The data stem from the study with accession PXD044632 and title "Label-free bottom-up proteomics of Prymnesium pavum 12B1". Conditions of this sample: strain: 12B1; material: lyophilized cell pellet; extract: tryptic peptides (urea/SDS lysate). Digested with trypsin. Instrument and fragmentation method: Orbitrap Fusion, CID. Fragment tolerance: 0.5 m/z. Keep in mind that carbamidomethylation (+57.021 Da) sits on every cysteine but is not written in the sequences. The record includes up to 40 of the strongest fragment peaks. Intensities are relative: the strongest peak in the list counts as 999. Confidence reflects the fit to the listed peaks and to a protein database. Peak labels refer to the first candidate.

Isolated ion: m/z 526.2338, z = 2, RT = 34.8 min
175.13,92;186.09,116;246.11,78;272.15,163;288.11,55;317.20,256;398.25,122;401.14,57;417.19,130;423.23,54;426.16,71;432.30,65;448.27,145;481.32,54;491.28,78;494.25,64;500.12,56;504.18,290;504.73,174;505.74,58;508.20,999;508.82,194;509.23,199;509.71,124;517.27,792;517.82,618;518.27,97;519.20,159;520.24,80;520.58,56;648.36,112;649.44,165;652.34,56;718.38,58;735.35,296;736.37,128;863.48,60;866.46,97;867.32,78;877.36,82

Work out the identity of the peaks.
175.13,y1+
246.11,y2+
448.27,y4+
519.20,y5+
648.36,y6+
735.35,y7+
866.46,y8+
186.09,b2+
877.36,b9+
317.20,y3+ or b3+
517.27,prec-H2O++
736.37,y7+ isotope

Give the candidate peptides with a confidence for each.
ANMSEAMAAR
Estimated probability: 99%

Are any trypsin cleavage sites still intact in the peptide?
Missed cleavages: none.